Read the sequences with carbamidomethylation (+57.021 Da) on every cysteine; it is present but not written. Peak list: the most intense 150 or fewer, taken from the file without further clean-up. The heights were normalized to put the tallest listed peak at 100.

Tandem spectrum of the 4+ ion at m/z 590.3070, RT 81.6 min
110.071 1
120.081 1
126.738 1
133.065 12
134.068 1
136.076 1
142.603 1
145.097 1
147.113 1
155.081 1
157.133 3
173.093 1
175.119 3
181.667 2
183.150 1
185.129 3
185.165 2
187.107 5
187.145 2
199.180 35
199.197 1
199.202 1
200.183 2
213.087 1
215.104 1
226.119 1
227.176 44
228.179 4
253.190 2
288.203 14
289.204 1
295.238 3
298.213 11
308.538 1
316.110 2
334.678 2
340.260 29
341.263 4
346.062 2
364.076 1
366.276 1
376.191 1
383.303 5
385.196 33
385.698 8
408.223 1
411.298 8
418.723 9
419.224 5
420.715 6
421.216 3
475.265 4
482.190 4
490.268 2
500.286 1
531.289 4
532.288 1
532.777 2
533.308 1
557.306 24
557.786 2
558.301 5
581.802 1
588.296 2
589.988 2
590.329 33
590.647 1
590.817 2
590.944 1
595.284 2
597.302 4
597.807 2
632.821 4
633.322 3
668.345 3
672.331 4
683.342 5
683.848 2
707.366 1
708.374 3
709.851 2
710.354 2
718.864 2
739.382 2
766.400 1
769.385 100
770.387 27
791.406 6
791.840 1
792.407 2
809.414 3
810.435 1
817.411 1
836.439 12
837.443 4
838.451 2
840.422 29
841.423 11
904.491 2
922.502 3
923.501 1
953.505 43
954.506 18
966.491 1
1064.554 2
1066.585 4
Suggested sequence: DVSGHVITLATAEDLPAHGEAVR
ID confidence: very strong, 99%
Alternatives: none in contention
Calculated monoisotopic mass: 2357.1975 Da | Precursor mass error: +0.6 ppm | Organism: Mycobacterium tuberculosis | Neutral mass: 2357.199 Da | Residues the ladder does not order: D1-V2, S3-V6, G19-V22
Annotation:
y1 175.119
y5 531.289
y6 668.345
y6^2+ 334.678
y7 739.382
y8 836.439
y8^2+ 418.723
y9^2+ 475.265
y10 1064.554
y10^2+ 532.777
y11^2+ 597.302
y12^2+ 632.821
y13^2+ 683.342
y14^2+ 718.864
b2 215.104
b6 595.284
b7 708.374
b8 809.414
b9 922.502
y11-18^2+ 588.296
y14-18^2+ 709.851
y15-18^2+ 766.400
y16-17^2+ 817.411
b8-18 791.406
b9-18 904.491
a2 187.107
immonium H 110.071
y8^2+ 13C 419.224
y5 13C 532.288
y11^2+ 13C 597.807
y12^2+ 13C 633.322
y13^2+ 13C 683.848
y14-18^2+ 13C 710.354
b8-18 13C 792.407
y8 13C 837.443
y8 13C2 838.451
b9 13C 923.501
Probably co-isolated: ILLAPDGPDLR (2+, m/z 590.34): b2 227.176, y2 288.203, b3 340.260, b4 411.298, y4 500.286, y5 557.306, y6 672.331, y7 769.385, y8 840.422, y9 953.505, y10 1066.585

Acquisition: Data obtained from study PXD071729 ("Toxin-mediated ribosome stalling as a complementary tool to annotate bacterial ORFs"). The sample comes from Mycobacterium tuberculosis H37Rv. The digestion used trypsin. Data acquired on Orbitrap Eclipse.